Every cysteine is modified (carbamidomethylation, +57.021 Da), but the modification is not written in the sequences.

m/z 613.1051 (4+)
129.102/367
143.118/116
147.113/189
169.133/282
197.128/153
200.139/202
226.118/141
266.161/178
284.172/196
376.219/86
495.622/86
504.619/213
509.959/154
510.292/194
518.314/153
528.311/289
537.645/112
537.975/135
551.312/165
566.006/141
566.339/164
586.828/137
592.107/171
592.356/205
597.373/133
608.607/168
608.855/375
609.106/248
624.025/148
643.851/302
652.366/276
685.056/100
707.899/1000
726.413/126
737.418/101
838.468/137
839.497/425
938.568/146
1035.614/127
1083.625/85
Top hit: ADRVYRQLVANKPVLESLLHK (99%)
Theoretical neutral mass: 2448.3965 Da
Precursor mass error: -2.1 ppm
Backbone bonds with an ion: 11 of 20
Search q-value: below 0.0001
Species: Trichoplusia ni
Peak labels:
| m/z | ion |
|---|---|
| 129.102 | y1-H2O |
| 147.113 | y1 |
| 169.133 | int(PV-CO) |
| 197.128 | int(PV) |
| 266.161 | y2-H2O |
| 284.172 | y2 |
| 504.619 | b13^3 |
| 518.314 | y9^2 |
| 537.645 | b14^3 |
| 537.975 | b14^3+i |
| 551.312 | b9^2 |
| 586.828 | b10^2 |
| 597.373 | y5 |
| 608.607 | parent-H2O^4 |
| 608.855 | parent-NH3^4 |
| 609.106 | parent-NH3^4+i |
| 643.851 | b11^2 |
| 685.056 | b18^3 |
| 707.899 | b12^2 |
| 726.413 | y6 |
| 839.497 | y7 |
| 938.568 | y8 |
| 1035.614 | y9 |
| 1083.625 | b19^2 |

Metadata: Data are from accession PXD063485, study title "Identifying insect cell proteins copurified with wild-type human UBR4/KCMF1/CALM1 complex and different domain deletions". Sampled organism(s): Trichoplusia ni. The sample: strain: High Five cells; material: purified recombinant human UBR4/KCMF1/CALM1 complex with copurified insect proteins; extract: HisTrap affinity and size-exclusion purification. Digestion protease: trypsin. Tandem mass spectra were obtained on Orbitrap Exploris 480 by means of HCD fragmentation.